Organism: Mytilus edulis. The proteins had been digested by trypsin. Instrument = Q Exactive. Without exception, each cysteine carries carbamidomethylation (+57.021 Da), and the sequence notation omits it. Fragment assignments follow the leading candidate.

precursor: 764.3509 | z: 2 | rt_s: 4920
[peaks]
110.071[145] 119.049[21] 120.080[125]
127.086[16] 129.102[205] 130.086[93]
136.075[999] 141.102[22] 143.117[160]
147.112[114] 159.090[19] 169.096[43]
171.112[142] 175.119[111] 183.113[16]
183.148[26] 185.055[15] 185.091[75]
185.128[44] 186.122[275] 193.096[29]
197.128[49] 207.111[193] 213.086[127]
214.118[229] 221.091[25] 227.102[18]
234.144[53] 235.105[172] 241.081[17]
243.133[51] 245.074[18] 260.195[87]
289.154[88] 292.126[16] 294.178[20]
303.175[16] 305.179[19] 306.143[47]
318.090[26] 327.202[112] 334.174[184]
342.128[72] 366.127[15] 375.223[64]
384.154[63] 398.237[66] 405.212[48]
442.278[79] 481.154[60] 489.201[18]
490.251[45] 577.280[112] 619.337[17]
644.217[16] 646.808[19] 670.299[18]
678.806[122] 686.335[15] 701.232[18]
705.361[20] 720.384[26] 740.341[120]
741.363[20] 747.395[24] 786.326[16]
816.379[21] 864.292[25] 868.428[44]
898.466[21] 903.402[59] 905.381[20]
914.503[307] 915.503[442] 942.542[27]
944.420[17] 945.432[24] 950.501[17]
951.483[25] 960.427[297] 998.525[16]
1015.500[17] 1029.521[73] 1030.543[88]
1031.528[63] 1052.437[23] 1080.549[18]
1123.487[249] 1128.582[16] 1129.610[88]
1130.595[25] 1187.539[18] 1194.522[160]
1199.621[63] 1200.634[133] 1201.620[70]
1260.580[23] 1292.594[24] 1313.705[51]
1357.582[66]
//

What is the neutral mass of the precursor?
The neutral mass is 1526.687 Da, from (m/z − 1.00728) × 2.

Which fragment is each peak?
y1-18: 129.102
y1-17: 130.086
Y immonium: 136.075
a2: 143.117
y1: 147.112
b2: 171.112
y2: 260.195
internal AYG: 292.126
internal AYA: 306.143
internal SDD: 318.090
b3: 334.174
internal YSD: 366.127
y3: 375.223
internal YGY: 384.154
b4: 405.212
internal YSDD: 481.154
y4: 490.251
y5: 577.280
y11-18^2: 670.299
y6: 740.341
y7: 903.402
y8: 960.427
y9: 1123.487
y10: 1194.522
y11: 1357.582

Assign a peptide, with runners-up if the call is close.
VAYAYGYYSDDLK - 0.99